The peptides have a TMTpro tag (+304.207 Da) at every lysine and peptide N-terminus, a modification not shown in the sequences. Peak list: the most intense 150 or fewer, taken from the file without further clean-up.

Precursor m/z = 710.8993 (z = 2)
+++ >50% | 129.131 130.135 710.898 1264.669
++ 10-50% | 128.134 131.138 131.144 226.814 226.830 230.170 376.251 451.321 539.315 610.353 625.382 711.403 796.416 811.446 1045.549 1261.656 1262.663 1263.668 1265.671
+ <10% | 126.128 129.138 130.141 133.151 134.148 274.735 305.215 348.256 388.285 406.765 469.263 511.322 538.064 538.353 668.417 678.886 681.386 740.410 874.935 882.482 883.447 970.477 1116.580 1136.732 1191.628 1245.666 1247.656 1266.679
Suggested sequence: AYETNSK [probable]
PTMs: only the fixed ones; Mass error: -1.0 ppm; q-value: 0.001; Protein match: Flagellar basal-body rod protein FlgG (flgG, A0A150WSH9); Residues: 239-245
Ion assignments: parent^2 (710.90), reporter ion (129.13), reporter ion (130.14), reporter ion (131.14), reporter ion (128.13), b1 (376.25), reporter ion (131.14), b2 (539.32), parent^2 13C (711.40), y6 (1045.55), y1 (451.32), y5 (882.48), tag ion (305.22), reporter ion (130.14), reporter ion (133.15), a1 (348.26), reporter ion (126.13), b5 (883.45), reporter ion (129.14), reporter ion (134.15), y2 (538.35), b6 (970.48), a2 (511.32)

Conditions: Taxonomy: Bdellovibrio bacteriovorus HD100. The sample: strain: HD100 and K-12 MG1655; material: cell pellet; genotype: wild type; medium: Ca/HEPES buffer. Digest: trypsin. The instrument in this experiment was Orbitrap Fusion Lumos.